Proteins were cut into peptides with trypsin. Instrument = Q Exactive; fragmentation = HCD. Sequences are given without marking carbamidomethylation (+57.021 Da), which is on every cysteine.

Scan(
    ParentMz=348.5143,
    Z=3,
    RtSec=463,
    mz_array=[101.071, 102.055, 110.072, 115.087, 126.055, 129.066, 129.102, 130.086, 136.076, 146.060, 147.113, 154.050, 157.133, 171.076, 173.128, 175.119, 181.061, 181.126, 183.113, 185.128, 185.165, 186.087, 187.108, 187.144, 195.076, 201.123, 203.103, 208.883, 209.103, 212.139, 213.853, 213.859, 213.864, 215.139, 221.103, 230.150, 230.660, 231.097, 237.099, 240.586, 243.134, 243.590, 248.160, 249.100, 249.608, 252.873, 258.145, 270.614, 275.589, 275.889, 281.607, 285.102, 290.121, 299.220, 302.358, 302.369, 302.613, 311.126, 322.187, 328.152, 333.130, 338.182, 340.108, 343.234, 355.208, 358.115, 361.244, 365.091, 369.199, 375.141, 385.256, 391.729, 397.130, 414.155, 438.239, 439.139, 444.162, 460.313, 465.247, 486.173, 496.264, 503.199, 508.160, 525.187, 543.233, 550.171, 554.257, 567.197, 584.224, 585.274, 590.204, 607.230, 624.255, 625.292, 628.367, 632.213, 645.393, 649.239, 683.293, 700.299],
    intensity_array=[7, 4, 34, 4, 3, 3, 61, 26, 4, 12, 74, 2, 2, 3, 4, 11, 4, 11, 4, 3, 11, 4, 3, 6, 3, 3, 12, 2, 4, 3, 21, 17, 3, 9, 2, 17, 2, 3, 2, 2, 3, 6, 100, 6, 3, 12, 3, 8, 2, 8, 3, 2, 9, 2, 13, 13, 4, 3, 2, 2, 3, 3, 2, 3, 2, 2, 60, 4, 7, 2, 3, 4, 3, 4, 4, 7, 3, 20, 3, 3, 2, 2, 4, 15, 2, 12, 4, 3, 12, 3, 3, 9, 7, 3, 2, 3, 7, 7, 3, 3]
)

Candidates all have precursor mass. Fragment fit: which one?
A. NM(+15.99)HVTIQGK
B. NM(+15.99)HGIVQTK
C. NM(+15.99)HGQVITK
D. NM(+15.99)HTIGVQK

Answer C: NM(+15.99)HGQVITK.

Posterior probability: 99%
Marked peaks: 147.113 [y1], 248.160 [y2], 361.244 [y3], 181.126 [y3^2+], 460.313 [y4], 230.660 [y4^2+], 645.393 [y6], 391.729 [y7^2+], 465.247 [y8^2+], 584.224 [b5], 683.293 [b6], 129.102 [y1-H2O], 130.086 [y1-NH3], 230.150 [y2-H2O], 343.234 [y3-H2O], 628.367 [y6-NH3], 439.139 [b4-NH3], 567.197 [b5-NH3], 186.087 [internal GQ], 187.144 [internal IT-CO], 215.139 [internal IT], 285.102 [internal M(+15.99)H], 101.071 [imm(Q)], 110.072 [imm(H)]